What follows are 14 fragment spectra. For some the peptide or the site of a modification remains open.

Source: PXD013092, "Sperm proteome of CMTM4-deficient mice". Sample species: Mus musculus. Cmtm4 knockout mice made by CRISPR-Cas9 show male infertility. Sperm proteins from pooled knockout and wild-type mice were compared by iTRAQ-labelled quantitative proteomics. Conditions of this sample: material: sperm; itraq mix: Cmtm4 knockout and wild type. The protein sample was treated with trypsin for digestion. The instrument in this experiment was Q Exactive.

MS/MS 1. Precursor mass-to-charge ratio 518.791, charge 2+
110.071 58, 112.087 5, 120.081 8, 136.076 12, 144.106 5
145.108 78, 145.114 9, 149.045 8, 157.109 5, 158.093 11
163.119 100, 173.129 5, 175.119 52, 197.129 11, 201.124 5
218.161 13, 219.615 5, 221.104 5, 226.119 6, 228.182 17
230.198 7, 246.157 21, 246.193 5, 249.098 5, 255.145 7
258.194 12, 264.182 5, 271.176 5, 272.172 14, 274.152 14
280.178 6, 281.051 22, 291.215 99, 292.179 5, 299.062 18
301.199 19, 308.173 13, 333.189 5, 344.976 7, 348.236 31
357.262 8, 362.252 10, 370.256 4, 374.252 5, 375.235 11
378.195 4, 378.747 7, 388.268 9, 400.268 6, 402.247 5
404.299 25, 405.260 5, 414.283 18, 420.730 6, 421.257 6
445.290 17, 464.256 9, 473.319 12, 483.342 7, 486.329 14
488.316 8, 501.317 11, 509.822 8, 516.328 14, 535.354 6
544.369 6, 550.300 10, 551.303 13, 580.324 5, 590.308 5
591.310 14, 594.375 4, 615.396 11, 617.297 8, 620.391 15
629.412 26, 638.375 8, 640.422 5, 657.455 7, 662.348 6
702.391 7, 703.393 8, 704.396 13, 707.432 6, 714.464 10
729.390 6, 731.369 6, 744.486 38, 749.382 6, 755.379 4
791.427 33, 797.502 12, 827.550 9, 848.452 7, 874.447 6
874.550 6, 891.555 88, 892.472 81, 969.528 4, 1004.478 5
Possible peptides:
- (itraq4)-TSLSESIR, probable, 90%
Formula: C40[13C]3H77N12[15N]O16
Monoisotopic mass: 1035.5682 Da
Ions assigned: 175.119 y1, 375.235 y3, 591.310 y5, 704.396 y6, 791.427 y7, 246.157 b1, 333.189 b2, 662.348 b5, 749.382 b6, 157.109 y1-H2O, 158.093 y1-NH3, 271.176 y2-NH3, 731.369 b6-H2O, 218.161 a1, 112.087 Imm-R-NH3, 145.108 whole tag

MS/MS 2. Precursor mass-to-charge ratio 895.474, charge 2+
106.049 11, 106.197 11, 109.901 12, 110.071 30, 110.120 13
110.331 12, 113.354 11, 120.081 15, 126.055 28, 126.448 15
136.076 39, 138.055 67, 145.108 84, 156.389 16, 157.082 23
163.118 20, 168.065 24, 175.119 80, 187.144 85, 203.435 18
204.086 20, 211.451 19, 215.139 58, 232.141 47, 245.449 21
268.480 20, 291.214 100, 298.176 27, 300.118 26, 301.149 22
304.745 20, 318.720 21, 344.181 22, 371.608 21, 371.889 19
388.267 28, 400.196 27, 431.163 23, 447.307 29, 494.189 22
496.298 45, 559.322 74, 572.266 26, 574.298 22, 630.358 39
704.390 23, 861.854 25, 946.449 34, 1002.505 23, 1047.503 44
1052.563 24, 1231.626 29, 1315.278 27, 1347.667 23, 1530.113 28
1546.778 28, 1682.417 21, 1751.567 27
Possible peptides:
- (itraq4)-VSLDALTQAQAMNQR, probable, 90%
Formula: C71[13C]3H128N23[15N]O25S
Monoisotopic mass: 1788.9274 Da
Ions assigned: 175.119 y1, 946.449 y8, 1047.503 y9, 1231.626 y11, 1546.778 y14, 559.322 b4, 630.358 b5, 400.196 y3-NH3, 301.149 int TQA, 145.108 whole tag

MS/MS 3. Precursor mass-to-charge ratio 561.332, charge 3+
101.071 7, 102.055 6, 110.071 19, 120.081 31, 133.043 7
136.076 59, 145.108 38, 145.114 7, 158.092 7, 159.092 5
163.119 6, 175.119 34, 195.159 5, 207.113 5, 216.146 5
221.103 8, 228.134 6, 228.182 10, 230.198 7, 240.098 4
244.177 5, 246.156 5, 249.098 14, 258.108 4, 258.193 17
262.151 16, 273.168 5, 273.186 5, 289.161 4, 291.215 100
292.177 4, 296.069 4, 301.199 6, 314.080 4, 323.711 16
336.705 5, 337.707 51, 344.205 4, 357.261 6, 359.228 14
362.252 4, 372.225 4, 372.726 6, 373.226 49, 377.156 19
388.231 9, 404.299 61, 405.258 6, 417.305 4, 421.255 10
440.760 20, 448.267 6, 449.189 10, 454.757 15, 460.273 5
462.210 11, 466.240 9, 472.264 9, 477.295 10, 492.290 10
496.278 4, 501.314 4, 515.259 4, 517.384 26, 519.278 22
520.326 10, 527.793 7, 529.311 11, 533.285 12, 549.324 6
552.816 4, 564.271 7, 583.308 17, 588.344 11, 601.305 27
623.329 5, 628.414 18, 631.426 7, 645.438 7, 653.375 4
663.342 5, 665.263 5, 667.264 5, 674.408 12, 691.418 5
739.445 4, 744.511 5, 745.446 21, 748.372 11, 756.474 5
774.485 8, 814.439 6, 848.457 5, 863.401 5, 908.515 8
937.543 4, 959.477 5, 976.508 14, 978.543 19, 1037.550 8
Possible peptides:
- (itraq4)-K(itraq4)QEAYEQLLK(itraq4), confident, 99%
Formula: C68[13C]9H128N17[15N]3O21
Monoisotopic mass: 1680.9776 Da
Ions assigned: 291.215 y1, 404.299 y2, 517.384 y3, 645.438 y4, 774.485 y5, 937.543 y6, 417.305 b1, 273.186 b2++, 674.408 b3, 337.707 b3++, 745.446 b4, 373.226 b4++, 908.515 b5, 454.757 b5++, 1037.550 b6, 519.278 b6++, 583.308 b7++, 628.414 y4-NH3, 756.474 y5-H2O, 460.273 y6-H2O++, 496.278 y7-NH3++, 240.098 int QE-H2O, 258.108 int QE, 101.071 Imm-Q, 102.055 Imm-E, 136.076 Imm-Y, 145.108 whole tag

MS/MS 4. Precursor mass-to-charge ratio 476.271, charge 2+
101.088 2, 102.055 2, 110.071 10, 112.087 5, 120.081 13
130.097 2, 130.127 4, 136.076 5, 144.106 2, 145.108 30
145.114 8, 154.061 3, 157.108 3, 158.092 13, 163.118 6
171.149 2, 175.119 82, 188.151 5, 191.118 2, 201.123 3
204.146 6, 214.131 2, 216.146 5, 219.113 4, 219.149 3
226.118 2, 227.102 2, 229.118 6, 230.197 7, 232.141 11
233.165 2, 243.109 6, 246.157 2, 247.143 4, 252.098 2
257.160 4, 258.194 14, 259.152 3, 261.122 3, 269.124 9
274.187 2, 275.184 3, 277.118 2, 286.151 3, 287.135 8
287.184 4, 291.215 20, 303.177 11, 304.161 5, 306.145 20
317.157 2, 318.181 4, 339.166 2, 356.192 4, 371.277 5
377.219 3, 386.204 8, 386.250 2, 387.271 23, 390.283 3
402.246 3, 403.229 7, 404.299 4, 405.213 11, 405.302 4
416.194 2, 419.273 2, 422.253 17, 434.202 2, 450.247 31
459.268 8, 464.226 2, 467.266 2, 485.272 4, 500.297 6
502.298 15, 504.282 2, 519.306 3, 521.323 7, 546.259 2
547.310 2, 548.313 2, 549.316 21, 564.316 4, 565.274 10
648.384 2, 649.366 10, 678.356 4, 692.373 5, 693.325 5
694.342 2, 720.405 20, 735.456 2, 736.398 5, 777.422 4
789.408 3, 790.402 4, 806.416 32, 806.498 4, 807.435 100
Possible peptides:
- (itraq4)-SAFVVER, confident, 99%
Formula: C40[13C]3H70N11[15N]O12
Monoisotopic mass: 950.5307 Da
Ions assigned: 175.119 y1, 304.161 y2, 403.229 y3, 502.298 y4, 649.366 y5, 720.405 y6, 232.141 b1, 303.177 b2, 450.247 b3, 549.316 b4, 648.384 b5, 777.422 b6, 157.108 y1-H2O, 158.092 y1-NH3, 286.151 y2-H2O, 287.135 y2-NH3, 386.204 y3-NH3, 485.272 y4-NH3, 204.146 a1, 275.184 a2, 422.253 a3, 521.323 a4, 467.266 precursor-H2O++, 318.181 int AFV, 102.055 Imm-E, 112.087 Imm-R-NH3, 120.081 Imm-F, 145.108 whole tag

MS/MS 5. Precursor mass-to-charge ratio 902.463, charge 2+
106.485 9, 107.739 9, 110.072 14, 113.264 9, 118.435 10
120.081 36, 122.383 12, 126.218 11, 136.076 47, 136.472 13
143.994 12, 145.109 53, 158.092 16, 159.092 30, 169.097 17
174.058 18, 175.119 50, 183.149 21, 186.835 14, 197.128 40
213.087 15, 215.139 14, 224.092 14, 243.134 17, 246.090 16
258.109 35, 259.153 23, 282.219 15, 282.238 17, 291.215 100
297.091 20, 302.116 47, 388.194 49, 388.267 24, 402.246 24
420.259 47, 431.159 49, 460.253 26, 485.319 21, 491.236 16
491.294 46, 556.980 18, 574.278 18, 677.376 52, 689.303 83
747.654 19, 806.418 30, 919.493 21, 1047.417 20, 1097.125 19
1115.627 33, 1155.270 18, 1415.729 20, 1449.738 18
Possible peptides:
- (itraq4)-NEWDPVIEWAEK(itraq4), confident, 99%
Formula: C78[13C]6H122N18[15N]2O24
Monoisotopic mass: 1802.9083 Da
Ions assigned: 291.215 y1, 420.259 y2, 491.294 y3, 677.376 y4, 806.418 y5, 919.493 y6, 460.253 y6++, 1115.627 y8, 259.153 b1, 388.194 b2, 574.278 b3, 689.303 b4, 402.246 y2-H2O, 197.128 int PV, 213.087 int DP, 215.139 int IE-CO, 243.134 int IE, 302.116 int WD, 431.159 int EWD, 159.092 Imm-W, 145.109 whole tag

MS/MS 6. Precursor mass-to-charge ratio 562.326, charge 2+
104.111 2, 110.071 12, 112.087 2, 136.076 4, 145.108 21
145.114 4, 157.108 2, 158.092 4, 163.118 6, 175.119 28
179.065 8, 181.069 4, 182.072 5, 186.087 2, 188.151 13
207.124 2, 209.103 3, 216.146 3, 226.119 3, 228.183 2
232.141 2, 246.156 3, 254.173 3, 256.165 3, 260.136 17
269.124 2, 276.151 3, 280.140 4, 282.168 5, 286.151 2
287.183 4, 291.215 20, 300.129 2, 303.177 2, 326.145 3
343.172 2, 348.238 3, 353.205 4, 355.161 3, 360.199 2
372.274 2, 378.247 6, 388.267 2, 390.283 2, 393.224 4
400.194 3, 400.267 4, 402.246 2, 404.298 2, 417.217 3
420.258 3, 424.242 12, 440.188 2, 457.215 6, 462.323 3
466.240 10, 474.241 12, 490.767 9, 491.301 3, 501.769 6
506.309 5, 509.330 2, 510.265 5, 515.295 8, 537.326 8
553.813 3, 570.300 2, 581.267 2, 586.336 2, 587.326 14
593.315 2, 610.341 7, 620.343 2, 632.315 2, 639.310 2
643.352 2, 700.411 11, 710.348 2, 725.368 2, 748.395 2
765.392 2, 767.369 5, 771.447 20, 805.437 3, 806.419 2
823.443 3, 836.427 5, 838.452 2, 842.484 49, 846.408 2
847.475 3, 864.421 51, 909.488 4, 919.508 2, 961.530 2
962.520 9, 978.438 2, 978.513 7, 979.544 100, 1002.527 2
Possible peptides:
- (itraq4)-HAALLGGGQR, confident, 99%
Formula: C45[13C]3H82N17[15N]O13
Monoisotopic mass: 1122.6380 Da
Ions assigned: 175.119 y1, 303.177 y2, 360.199 y3, 417.217 y4, 474.241 y5, 587.326 y6, 700.411 y7, 771.447 y8, 842.484 y9, 282.168 b1, 353.205 b2, 424.242 b3, 537.326 b4, 157.108 y1-H2O, 158.092 y1-NH3, 286.151 y2-NH3, 343.172 y3-NH3, 400.194 y4-NH3, 457.215 y5-NH3, 570.300 y6-NH3, 254.173 a1, 509.330 a4, 553.813 precursor-NH3++, 256.165 int AAL, 300.129 int GGGQ, 110.071 Imm-H, 112.087 Imm-R-NH3, 145.108 whole tag

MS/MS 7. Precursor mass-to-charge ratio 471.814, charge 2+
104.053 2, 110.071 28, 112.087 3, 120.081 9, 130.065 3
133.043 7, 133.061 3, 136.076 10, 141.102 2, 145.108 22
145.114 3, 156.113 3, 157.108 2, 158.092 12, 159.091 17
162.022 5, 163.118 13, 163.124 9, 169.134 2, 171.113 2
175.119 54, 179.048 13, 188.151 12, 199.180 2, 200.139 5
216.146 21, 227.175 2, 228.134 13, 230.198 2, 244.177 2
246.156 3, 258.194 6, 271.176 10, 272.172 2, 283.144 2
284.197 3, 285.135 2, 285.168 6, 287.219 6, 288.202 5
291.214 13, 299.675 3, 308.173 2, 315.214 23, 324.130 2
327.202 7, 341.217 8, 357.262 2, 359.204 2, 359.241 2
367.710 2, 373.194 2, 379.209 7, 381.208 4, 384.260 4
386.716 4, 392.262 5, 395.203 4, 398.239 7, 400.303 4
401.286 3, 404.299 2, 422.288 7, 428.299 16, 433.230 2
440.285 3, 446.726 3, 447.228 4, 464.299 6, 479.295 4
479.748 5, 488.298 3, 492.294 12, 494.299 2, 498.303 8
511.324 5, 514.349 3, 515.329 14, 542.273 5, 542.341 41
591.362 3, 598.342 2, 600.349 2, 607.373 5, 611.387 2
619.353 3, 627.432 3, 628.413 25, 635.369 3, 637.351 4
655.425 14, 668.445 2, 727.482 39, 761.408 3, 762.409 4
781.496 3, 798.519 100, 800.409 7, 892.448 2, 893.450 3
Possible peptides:
- (itraq4)-AVLNLLR, probable, 85%
- (itraq4)-AVINLLR, unlikely, 15%
The I/L forms fit the peaks equally well.
Formula: C40[13C]3H79N12[15N]O10
Monoisotopic mass: 941.6144 Da
Ions assigned for the leading candidate: 175.119 y1, 288.202 y2, 401.286 y3, 515.329 y4, 628.413 y5, 727.482 y6, 216.146 b1, 315.214 b2, 428.299 b3, 542.341 b4, 655.425 b5, 157.108 y1-H2O, 158.092 y1-NH3, 271.176 y2-NH3, 384.260 y3-NH3, 498.303 y4-NH3, 611.387 y5-NH3, 188.151 a1, 287.219 a2, 400.303 a3, 514.349 a4, 627.432 a5, 327.202 int VLN, 341.217 int LNL, 440.285 int VLNL, 112.087 Imm-R-NH3, 145.108 whole tag

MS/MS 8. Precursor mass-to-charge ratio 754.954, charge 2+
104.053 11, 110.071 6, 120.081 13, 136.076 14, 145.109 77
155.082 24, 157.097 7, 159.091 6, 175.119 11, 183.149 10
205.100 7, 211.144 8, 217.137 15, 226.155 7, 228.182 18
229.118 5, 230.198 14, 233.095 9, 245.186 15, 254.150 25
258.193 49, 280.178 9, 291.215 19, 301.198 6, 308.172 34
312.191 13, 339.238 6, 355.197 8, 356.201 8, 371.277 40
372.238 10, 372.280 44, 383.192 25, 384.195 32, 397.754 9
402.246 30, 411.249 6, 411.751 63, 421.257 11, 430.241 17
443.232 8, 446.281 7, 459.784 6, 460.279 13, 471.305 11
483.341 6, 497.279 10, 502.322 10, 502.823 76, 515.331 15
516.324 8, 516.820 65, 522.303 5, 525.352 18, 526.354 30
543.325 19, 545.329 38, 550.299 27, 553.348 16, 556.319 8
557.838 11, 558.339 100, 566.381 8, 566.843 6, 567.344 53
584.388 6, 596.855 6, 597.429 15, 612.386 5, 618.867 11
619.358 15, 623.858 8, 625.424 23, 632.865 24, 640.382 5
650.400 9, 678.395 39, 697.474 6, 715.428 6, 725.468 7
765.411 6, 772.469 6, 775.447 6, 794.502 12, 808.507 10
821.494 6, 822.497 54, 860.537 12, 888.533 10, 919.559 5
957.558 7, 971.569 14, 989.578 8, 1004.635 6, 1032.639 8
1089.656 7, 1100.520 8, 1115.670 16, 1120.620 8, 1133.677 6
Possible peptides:
- (itraq4)-YLEK(itraq4)PITMLL, confident, 99%
Formula: C66[13C]6H121N13[15N]2O17S
Monoisotopic mass: 1507.8928 Da
Ions assigned: 245.186 y2, 308.172 b1, 421.257 b2, 550.299 b3, 822.497 b4, 460.279 b5++, 1032.639 b6, 516.820 b6++, 1133.677 b7, 567.344 b7++, 632.865 b8++, 471.305 y7-H2O++, 1115.670 b7-H2O, 558.339 b7-H2O++, 623.858 b8-H2O++, 280.178 a1, 522.303 a3, 794.502 a4, 1004.635 a6, 312.191 int PIT, 443.232 int PITM, 483.341 int K(itraq4)PI, 515.331 int LEK(itraq4), 556.319 int PITML, 584.388 int K(itraq4)PIT, 612.386 int LEK(itraq4)P, 104.053 Imm-M, 136.076 Imm-Y, 145.109 whole tag

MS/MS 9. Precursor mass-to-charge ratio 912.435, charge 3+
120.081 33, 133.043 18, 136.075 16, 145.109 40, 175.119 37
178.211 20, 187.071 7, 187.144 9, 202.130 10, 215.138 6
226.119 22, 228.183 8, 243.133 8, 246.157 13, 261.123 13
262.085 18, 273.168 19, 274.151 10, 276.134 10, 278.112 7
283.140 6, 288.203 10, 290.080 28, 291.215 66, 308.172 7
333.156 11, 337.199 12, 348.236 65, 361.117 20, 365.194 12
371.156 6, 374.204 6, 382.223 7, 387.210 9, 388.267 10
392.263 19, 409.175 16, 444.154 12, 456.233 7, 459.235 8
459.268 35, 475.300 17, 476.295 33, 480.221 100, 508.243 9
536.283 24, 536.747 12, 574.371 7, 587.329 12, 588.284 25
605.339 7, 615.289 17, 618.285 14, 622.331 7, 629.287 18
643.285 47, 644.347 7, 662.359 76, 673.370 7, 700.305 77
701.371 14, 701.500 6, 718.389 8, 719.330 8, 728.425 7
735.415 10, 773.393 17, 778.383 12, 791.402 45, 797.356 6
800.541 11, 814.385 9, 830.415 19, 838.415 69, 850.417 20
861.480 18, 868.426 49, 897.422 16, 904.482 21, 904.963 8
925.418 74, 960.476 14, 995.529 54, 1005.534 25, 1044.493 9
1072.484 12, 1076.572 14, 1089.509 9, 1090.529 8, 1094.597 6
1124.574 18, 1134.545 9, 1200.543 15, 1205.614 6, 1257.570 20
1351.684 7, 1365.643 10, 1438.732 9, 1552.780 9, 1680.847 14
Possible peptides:
- (itraq4)-GYDYGPQFQGIC(cam)EATLEGEQGK(itraq4), confident, 99%
Formula: C114[13C]6H179N29[15N]2O40S
Monoisotopic mass: 2734.2788 Da
Ions assigned: 291.215 y1, 348.236 y2, 476.295 y3, 605.339 y4, 662.359 y5, 791.402 y6, 904.482 y7, 1005.534 y8, 1076.572 y9, 1205.614 y10, 1365.643 y11, 202.130 b1, 365.194 b2, 480.221 b3, 643.285 b4, 700.305 b5, 797.356 b6, 925.418 b7, 1072.484 b8, 1200.543 b9, 1257.570 b10, 459.268 y3-NH3, 587.329 y4-H2O, 644.347 y5-H2O, 773.393 y6-H2O, 897.422 y15-NH3++, 337.199 a2, 615.289 a4, 1044.493 a8, 187.071 int EG, 187.144 int TL-CO, 215.138 int TL, 226.119 int PQ, 243.133 int LE, 262.085 int C(cam)E-CO, 276.134 int QF, 283.140 int GPQ, 290.080 int C(cam)E, 333.156 int FQG, 361.117 int C(cam)EA, 120.081 Imm-F, 133.043 Imm-C(cam), 136.075 Imm-Y, 145.109 whole tag

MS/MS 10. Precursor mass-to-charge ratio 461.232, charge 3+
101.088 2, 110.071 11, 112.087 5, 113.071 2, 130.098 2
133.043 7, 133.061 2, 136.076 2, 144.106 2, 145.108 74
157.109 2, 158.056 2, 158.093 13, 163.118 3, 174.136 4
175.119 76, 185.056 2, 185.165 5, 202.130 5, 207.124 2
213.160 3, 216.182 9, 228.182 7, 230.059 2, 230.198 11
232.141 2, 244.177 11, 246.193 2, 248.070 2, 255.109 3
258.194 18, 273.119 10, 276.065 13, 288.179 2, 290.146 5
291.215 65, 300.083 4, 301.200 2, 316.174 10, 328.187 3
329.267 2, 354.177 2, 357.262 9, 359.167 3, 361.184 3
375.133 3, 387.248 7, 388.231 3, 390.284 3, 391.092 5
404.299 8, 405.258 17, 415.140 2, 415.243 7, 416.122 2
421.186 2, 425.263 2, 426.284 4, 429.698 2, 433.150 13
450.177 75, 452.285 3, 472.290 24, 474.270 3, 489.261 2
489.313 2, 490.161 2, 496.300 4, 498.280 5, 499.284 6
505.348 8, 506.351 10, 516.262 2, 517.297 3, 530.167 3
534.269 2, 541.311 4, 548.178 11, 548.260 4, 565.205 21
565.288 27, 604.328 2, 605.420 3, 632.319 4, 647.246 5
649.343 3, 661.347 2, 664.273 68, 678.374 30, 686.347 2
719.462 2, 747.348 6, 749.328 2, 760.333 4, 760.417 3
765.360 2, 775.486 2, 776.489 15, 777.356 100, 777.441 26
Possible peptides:
- (itraq4)-TDLC(cam)DHALHR, possible, 50%
Ions assigned: 175.119 y1, 425.263 y3, 496.300 y4, 361.184 b2, 474.270 b3, 749.328 b5, 157.109 y1-H2O, 158.093 y1-NH3, 110.071 Imm-H, 112.087 Imm-R-NH3, 133.043 Imm-C(cam), 145.108 whole tag

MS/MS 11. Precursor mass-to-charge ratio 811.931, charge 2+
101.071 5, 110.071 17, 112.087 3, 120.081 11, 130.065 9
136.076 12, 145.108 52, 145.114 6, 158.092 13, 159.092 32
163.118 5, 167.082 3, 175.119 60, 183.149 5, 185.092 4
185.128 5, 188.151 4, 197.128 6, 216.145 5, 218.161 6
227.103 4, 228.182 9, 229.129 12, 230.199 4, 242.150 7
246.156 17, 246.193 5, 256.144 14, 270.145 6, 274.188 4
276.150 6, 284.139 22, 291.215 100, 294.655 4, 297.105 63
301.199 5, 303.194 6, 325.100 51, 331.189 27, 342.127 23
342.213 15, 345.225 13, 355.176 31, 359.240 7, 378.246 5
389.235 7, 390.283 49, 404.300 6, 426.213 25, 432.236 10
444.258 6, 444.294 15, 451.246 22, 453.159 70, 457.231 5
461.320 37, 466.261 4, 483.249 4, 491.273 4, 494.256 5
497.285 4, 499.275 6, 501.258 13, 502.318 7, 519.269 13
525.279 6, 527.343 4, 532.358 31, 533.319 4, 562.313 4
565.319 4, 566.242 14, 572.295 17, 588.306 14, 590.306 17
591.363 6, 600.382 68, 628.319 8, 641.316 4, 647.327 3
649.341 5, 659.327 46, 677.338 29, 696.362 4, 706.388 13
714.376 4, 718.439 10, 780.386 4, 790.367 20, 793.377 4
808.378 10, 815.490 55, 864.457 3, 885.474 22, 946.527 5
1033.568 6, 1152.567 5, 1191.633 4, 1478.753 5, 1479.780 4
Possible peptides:
- (itraq4)-WTSASMPWAAVK(itraq4), confident, 99%
Formula: C70[13C]6H115N17[15N]2O18S
Monoisotopic mass: 1621.8530 Da
Ions assigned: 291.215 y1, 390.283 y2, 461.320 y3, 532.358 y4, 718.439 y5, 815.490 y6, 946.527 y7, 1033.568 y8, 1191.633 y10, 331.189 b1, 432.236 b2, 519.269 b3, 590.306 b4, 677.338 b5, 808.378 b6, 274.188 y1-NH3, 444.294 y3-NH3, 501.258 b3-H2O, 572.295 b4-H2O, 659.327 b5-H2O, 790.367 b6-H2O, 303.194 a1, 491.273 a3, 562.313 a4, 649.341 a5, 780.386 a6, 242.150 int AAV, 355.176 int PWA, 426.213 int PWAA, 525.279 int PWAAV, 159.092 Imm-W, 145.108 whole tag

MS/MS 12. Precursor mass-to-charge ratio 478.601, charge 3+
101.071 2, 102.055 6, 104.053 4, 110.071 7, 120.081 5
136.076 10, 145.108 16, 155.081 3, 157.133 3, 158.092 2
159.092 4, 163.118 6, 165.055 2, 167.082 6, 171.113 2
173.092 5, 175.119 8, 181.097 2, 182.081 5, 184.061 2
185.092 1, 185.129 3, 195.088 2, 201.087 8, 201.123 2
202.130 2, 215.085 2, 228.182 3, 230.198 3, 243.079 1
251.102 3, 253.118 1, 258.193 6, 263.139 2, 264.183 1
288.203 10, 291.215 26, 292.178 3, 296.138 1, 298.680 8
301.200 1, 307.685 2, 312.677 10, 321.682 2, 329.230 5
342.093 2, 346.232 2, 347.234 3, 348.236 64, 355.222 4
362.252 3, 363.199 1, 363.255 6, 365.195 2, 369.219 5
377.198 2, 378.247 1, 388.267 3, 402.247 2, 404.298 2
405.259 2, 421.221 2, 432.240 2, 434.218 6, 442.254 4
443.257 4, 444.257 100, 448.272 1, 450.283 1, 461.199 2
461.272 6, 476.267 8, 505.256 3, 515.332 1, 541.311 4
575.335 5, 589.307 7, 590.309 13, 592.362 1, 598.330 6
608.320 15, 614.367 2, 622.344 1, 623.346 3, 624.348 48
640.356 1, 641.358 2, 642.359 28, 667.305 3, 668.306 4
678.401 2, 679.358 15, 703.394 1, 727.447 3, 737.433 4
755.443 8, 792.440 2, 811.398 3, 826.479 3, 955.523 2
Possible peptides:
- (itraq4)-IADPTLAEMGK(itraq4), confident, 99%
Formula: C57[13C]6H108N14[15N]2O19S
Monoisotopic mass: 1432.7839 Da
Ions assigned: 291.215 y1, 348.236 y2, 608.320 y4, 679.358 y5, 792.440 y6, 258.193 b1, 329.230 b2, 444.257 b3, 541.311 b4, 642.359 b5, 755.443 b6, 826.479 b7, 955.523 b8, 590.309 y4-H2O, 624.348 b5-H2O, 737.433 b6-H2O, 230.198 a1, 614.367 a5, 727.447 a6, 157.133 int LA-CO, 173.092 int AE-CO, 185.129 int LA, 201.087 int AE, 102.055 Imm-E, 104.053 Imm-M, 145.108 whole tag

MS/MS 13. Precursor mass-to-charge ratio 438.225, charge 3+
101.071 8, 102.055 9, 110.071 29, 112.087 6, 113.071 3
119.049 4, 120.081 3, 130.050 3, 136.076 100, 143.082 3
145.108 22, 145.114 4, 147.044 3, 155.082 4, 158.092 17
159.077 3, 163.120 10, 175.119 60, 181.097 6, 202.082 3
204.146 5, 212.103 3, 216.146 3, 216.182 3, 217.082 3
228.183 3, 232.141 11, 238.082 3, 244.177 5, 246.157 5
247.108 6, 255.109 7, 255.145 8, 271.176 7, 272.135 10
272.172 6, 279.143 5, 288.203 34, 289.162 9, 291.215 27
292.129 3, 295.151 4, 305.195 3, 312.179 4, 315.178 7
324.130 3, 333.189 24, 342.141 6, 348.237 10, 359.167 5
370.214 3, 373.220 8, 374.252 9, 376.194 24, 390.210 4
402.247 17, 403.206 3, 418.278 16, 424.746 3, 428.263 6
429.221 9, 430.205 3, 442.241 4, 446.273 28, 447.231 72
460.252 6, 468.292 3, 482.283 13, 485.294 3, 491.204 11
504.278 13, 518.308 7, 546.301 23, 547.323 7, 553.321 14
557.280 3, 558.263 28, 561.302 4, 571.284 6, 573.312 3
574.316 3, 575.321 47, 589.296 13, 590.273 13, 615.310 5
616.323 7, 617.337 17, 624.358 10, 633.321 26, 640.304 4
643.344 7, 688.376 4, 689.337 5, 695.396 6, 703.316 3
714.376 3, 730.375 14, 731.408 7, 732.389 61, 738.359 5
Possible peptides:
- (itraq4)-STLEYQASNR, confident, 99%
Formula: C52[13C]3H89N16[15N]O20
Monoisotopic mass: 1311.6541 Da
Ions assigned: 175.119 y1, 289.162 y2, 376.194 y3, 447.231 y4, 738.359 y6, 232.141 b1, 333.189 b2, 446.273 b3, 575.321 b4, 158.092 y1-NH3, 272.135 y2-NH3, 359.167 y3-NH3, 429.221 y4-H2O, 430.205 y4-NH3, 557.280 y5-H2O, 558.263 y5-NH3, 279.143 y5-H2O++, 315.178 b2-H2O, 428.263 b3-H2O, 204.146 a1, 305.195 a2, 418.278 a3, 547.323 a4, 159.077 int AS, 202.082 int SN, 292.129 int YQ, 101.071 Imm-Q, 102.055 Imm-E, 112.087 Imm-R-NH3, 136.076 Imm-Y, 145.108 whole tag

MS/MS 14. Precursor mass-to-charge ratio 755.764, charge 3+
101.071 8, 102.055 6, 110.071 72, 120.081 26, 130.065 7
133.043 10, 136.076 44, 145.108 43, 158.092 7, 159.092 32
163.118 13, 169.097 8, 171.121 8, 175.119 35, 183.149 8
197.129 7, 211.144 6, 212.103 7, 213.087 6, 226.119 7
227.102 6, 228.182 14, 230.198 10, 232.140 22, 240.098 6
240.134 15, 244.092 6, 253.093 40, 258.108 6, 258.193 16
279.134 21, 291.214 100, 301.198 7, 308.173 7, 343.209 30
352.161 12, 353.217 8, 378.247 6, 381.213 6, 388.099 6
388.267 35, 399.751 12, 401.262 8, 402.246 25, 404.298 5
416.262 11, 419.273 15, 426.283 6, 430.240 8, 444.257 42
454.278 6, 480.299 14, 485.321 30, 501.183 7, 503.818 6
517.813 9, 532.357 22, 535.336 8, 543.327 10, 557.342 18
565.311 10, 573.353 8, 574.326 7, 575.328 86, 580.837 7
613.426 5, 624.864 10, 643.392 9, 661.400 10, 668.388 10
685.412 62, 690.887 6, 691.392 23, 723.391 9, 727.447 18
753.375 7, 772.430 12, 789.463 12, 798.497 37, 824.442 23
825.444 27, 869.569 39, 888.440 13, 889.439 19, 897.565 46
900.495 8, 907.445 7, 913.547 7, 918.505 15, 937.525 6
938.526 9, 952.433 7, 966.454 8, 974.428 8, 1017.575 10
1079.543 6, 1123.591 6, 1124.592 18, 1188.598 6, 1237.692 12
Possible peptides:
- (itraq4)-RVGIDLVHDVVEQELQK(itraq4), confident, 99%
Formula: C94[13C]6H169N27[15N]2O30
Monoisotopic mass: 2264.2732 Da
Ions assigned: 291.214 y1, 419.273 y2, 532.357 y3, 661.400 y4, 789.463 y5, 918.505 y6, 1017.575 y7, 685.412 b5, 343.209 b5++, 798.497 b6, 399.751 b6++, 897.565 b7, 517.813 b8++, 575.328 b9++, 624.864 b10++, 401.262 y2-H2O, 402.246 y2-NH3, 643.392 y4-H2O, 772.430 y5-NH3, 900.495 y6-H2O, 668.388 b5-NH3, 869.569 a7, 352.161 int VHD, 101.071 Imm-Q, 102.055 Imm-E, 110.071 Imm-H, 145.108 whole tag